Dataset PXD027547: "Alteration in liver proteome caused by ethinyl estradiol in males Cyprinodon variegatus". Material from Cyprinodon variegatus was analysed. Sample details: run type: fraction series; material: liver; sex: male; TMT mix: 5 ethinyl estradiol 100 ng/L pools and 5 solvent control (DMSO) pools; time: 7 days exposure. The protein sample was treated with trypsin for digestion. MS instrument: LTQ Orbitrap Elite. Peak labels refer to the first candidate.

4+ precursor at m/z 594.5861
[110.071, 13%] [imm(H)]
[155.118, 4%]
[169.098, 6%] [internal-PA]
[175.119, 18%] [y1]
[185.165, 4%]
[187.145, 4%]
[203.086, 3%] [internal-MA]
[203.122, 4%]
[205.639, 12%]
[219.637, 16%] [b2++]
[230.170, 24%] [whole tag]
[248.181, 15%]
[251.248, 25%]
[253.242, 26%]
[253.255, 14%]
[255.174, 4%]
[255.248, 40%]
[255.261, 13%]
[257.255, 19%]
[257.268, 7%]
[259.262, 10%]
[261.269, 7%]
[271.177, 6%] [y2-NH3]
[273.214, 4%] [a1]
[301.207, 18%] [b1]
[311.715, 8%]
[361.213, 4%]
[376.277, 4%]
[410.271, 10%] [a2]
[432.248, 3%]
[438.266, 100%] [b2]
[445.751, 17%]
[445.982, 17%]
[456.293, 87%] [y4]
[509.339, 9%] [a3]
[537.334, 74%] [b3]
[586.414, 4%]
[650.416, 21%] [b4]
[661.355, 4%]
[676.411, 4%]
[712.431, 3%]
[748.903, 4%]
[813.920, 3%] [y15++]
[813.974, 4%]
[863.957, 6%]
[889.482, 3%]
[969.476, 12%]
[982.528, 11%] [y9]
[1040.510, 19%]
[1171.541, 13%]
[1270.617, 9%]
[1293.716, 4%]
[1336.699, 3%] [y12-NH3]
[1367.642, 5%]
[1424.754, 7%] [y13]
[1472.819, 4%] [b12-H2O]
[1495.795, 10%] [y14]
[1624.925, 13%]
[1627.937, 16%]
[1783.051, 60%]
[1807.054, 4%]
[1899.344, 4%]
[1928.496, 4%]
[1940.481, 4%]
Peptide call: (+229.16)-AHVIVMAATNRPNSIDPALR
ID confidence: 99%
Next best: none found
Precursor error: +2.0 ppm; Backbone bonds with an ion: 10 of 19; From protein: Transitional endoplasmic reticulum ATPase (A0A3Q2CVW5); Organism: Cyprinodon variegatus; Measured neutral mass: 2374.315 Da